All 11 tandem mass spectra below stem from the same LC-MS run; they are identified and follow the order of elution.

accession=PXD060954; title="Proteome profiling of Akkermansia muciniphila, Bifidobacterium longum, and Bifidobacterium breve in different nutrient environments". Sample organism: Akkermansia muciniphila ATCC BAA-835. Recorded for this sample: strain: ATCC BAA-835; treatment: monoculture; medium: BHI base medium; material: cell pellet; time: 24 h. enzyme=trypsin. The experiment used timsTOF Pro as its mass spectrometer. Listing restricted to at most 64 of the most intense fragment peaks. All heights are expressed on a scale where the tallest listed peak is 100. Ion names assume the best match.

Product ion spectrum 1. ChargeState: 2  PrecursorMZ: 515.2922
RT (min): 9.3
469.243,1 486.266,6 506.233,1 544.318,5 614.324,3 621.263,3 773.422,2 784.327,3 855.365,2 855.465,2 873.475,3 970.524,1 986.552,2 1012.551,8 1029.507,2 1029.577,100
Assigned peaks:
  469.243 b4-NH3
  486.266 b4
  544.318 y5
  614.324 b5
  855.465 b8
  873.475 y8
  1029.577 precursor
ID: RTLDQLGAR
Estimated confidence: 0.90
Alternative assignments: none
Chemical formula: C42H76N16O14 | Explained intensity: 83% | Species: Akkermansia muciniphila | Precursor neutral mass: 1028.570 Da

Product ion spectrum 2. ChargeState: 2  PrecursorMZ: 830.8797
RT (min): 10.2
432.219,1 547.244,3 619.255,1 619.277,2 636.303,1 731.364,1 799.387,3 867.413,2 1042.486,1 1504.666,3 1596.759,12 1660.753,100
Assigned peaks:
  432.219 y3
  547.244 y4
  619.277 b6
  731.364 y6
  1042.486 y9
  1504.666 y13
  1660.753 precursor
ID: GVSM[Oxidation]EVSSHALDQER
Estimated confidence: 0.90
Alternative assignments: none
Chemical formula: C66H109N21O27S | Explained intensity: 85% | Species: Akkermansia muciniphila | Precursor neutral mass: 1659.745 Da

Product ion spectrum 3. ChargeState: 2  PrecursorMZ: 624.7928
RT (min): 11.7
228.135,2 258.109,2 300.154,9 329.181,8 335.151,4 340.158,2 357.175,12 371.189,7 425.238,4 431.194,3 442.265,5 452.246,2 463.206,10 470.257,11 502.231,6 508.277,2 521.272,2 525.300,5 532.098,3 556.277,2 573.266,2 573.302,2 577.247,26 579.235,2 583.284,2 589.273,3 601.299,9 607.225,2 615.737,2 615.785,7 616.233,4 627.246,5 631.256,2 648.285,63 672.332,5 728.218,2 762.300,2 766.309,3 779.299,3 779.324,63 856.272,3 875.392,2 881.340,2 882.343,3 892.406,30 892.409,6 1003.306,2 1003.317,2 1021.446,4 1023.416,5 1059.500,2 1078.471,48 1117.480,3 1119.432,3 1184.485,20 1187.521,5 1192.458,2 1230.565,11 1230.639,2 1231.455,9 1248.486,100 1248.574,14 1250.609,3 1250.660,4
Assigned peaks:
  228.135 b3
  300.154 internal GEL
  329.181 a4
  335.151 y2
  357.175 b4
  431.194 internal GELM
  442.265 a5
  452.246 b5-H2O
  463.206 y3
  470.257 b5
  573.302 a6
  577.247 y4
  583.284 b6-H2O
  589.273 y10++
  601.299 b6
  615.785 precursor-H2O++
  631.256 y5-NH3
  648.285 y5
  672.332 b7
  762.300 y6-NH3
  779.324 y6
  892.409 y7
  1021.446 y8
  1078.471 y9
  1248.574 precursor
ID: AVGELMANQC[Carbamidomethyl]R
Estimated confidence: 0.99
Alternative assignments: none
Chemical formula: C49H85N17O17S2 | Explained intensity: 55% | Species: Akkermansia muciniphila | Precursor neutral mass: 1247.571 Da

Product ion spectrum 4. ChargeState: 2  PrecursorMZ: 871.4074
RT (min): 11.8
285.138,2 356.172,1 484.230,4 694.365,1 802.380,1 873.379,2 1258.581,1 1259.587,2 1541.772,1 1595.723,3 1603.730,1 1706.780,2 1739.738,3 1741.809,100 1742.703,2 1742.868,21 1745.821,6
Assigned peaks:
  285.138 b2
  356.172 b3
  484.230 b4
  694.365 b6
  1258.581 y12
  1595.723 b15
  1741.809 precursor
ID: FHAQPIGC[Carbamidomethyl]PSC[Carbamidomethyl]GPSVK
Estimated confidence: 0.90
Alternative assignments: none
Chemical formula: C75H116N22O22S2 | Explained intensity: 73% | Species: Akkermansia muciniphila | Precursor neutral mass: 1740.800 Da

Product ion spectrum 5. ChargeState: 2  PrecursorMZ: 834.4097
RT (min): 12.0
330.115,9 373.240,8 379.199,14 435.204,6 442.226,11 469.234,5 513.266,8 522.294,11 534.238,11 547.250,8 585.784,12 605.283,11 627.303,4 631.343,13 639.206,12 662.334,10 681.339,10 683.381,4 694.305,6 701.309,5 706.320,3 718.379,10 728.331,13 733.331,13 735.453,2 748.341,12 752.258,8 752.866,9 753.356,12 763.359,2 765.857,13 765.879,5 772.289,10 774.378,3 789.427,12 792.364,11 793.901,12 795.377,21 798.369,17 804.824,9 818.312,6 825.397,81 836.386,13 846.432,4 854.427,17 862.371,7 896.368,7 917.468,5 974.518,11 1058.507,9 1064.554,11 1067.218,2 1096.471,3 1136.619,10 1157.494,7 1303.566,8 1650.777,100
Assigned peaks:
  469.234 b4-CH4SO
  631.343 y6
  681.339 b14-H2O++
  706.320 y14++
  718.379 y7
  733.331 b6-H2O
  789.427 y8
  825.397 precursor-H2O++
  862.371 b8-NH3
  917.468 y10
  1064.554 y11
ID: QKEM[Oxidation]AFGAASGALTNR
Estimated confidence: 0.90
Alternative assignments: none
Chemical formula: C69H114N22O24S | Explained intensity: 25% | Species: Akkermansia muciniphila | Precursor neutral mass: 1666.805 Da

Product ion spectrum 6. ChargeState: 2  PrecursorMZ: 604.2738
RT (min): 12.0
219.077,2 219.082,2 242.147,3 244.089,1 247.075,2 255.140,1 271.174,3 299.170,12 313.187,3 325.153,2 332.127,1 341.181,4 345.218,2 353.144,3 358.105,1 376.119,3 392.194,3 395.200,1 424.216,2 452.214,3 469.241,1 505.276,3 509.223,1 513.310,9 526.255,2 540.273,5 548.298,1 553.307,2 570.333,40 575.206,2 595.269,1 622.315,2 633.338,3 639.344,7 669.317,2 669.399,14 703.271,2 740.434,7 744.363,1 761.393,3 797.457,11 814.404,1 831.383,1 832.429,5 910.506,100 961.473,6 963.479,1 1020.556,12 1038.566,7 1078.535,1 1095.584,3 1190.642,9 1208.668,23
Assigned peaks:
  219.082 a2
  247.075 b2
  358.105 b3-H2O
  376.119 b3
  392.194 y3
  505.276 y4
  575.206 b5
  595.269 precursor-H2O++
  633.338 y5
  703.271 b6
  744.363 y6-NH3
  761.393 y6
  832.429 y7
  961.473 y8
ID: DMEAQQLNMK
Estimated confidence: 0.90
Alternative assignments: none
Chemical formula: C48H82N14O18S2 | Explained intensity: 11% | Species: Akkermansia muciniphila | Precursor neutral mass: 1206.533 Da

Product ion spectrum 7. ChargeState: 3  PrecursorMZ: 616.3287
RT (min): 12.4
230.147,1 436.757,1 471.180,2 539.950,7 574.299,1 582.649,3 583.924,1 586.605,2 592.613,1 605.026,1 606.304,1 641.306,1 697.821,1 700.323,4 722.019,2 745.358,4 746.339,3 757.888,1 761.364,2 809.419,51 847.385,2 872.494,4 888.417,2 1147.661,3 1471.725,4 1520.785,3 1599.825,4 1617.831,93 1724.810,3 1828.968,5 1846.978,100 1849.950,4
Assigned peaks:
  230.147 b2
  436.757 y7++
  471.180 internal PNSGD
  539.950 y14+++
  582.649 y15+++
  700.323 b7
  809.419 y14++
  847.385 b8
  872.494 y7
  1147.661 y9
  1520.785 y13
  1599.825 y14-H2O
  1617.831 y14
  1846.978 precursor
ID: TKPNSGDFKPDRFPLK
Estimated confidence: 0.90
Alternative assignments: none
Chemical formula: C84H131N23O24 | Explained intensity: 88% | Species: Akkermansia muciniphila | Precursor neutral mass: 1845.964 Da

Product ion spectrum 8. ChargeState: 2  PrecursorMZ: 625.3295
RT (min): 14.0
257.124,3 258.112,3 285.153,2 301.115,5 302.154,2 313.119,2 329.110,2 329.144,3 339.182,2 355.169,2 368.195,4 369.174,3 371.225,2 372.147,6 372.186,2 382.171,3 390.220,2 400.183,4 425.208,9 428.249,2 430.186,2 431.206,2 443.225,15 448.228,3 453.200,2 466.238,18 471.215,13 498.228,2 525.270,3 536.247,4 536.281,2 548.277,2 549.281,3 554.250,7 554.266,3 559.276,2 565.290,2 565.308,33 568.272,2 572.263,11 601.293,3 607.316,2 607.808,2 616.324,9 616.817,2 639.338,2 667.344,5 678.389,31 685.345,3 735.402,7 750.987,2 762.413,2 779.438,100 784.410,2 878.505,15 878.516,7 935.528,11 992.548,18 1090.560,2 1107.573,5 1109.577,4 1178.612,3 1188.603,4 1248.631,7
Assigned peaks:
  258.112 b3
  301.115 internal ADGG
  329.144 internal DGGV
  371.225 internal GVTI
  372.147 b5
  390.220 y6++
  443.225 a6
  448.228 y3-H2O
  453.200 b6-H2O
  466.238 y3
  471.215 b6
  548.277 y4-NH3
  554.250 b7-H2O
  565.308 y4
  572.263 b7
  616.324 precursor-H2O++
  616.817 precursor-NH3++
  667.344 b8-H2O
  678.389 y5
  685.345 b8
  762.413 y6-NH3
  779.438 y6
  784.410 b9
  878.505 y7
  935.528 y8
  992.548 y9
  1090.560 y10-NH3
  1107.573 y10
  1178.612 y11
ID: AADGGVTIVQYR
Estimated confidence: 0.99
Alternative assignments: none
Chemical formula: C54H88N16O18 | Explained intensity: 76% | Species: Akkermansia muciniphila | Precursor neutral mass: 1248.644 Da

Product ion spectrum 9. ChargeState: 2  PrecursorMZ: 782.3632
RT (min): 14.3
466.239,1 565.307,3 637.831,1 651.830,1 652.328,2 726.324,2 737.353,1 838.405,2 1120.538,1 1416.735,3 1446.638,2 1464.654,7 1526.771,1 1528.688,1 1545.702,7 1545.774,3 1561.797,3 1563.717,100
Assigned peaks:
  466.239 y4
  565.307 y5
  726.324 b6
  737.353 y7
  838.405 y8
  1446.638 y13-H2O
  1464.654 y13
  1563.717 precursor
ID: VHSEC[Carbamidomethyl]LTGDVFGSR
Estimated confidence: 0.90
Alternative assignments: none
Chemical formula: C65H102N20O23S | Explained intensity: 83% | Species: Akkermansia muciniphila | Precursor neutral mass: 1562.712 Da

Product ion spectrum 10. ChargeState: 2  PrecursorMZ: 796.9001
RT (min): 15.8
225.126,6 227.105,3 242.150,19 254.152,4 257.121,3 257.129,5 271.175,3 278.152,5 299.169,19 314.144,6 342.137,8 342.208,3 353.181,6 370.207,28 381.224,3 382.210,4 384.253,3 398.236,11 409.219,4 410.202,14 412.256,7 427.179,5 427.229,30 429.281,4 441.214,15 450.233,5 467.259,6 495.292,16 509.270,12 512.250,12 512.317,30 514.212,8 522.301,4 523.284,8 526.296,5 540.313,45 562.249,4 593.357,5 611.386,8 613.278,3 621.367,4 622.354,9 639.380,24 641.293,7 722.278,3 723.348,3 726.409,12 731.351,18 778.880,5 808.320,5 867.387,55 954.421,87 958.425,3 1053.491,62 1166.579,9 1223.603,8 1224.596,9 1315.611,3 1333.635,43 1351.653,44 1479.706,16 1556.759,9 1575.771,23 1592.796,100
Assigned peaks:
  225.126 b2-NH3
  242.150 b2
  278.152 y2
  299.169 internal QGI
  314.144 internal QQG
  342.208 a3
  353.181 b3-NH3
  370.207 b3
  398.236 internal QGIV
  409.219 b4-H2O
  410.202 b4-NH3
  427.179 internal PEEA
  427.229 b4
  441.214 y3
  512.250 y4
  512.317 a5
  522.301 b5-H2O
  523.284 b5-NH3
  540.313 b5
  611.386 a6
  621.367 b6-H2O
  622.354 b6-NH3
  639.380 b6
  641.293 y5
  726.409 b7
  731.351 y13-H2O++
  867.387 y7
  954.421 y8
  1053.491 y9
  1166.579 y10
  1223.603 y11
  1224.596 y11 13C
  1333.635 y12-H2O
  1351.653 y12
  1479.706 y13
  1592.796 precursor
ID: LQQGIVSPEEAYMK
Estimated confidence: 0.99
Alternative assignments: none
Chemical formula: C70H113N17O23S | Explained intensity: 82% | Species: Akkermansia muciniphila | Precursor neutral mass: 1591.786 Da

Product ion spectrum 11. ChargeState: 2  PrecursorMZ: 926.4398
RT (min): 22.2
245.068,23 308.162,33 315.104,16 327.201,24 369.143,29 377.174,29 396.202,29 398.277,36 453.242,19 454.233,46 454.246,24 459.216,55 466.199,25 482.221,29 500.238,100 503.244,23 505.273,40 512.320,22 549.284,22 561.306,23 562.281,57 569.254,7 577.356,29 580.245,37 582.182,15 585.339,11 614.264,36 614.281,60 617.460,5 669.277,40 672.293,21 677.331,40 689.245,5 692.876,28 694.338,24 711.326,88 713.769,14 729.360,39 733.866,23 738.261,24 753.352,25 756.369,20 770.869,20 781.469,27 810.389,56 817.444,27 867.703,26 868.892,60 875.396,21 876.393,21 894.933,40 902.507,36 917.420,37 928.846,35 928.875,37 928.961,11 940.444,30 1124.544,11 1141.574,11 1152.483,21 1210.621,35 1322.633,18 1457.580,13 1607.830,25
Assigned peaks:
  369.143 b4-H2O
  453.242 y8-H2O++
  482.221 b5-H2O
  500.238 b5
  562.281 y10-H2O++
  614.281 b6
  711.326 b7
  810.389 y7
  917.420 precursor-H2O++
  1124.544 b11-NH3
  1141.574 b11
ID: EAEGLNPSMIVSNFTDK
Estimated confidence: 0.90
Alternative assignments: none
Chemical formula: C79H126N20O29S | Explained intensity: 26% | Species: Akkermansia muciniphila | Precursor neutral mass: 1850.865 Da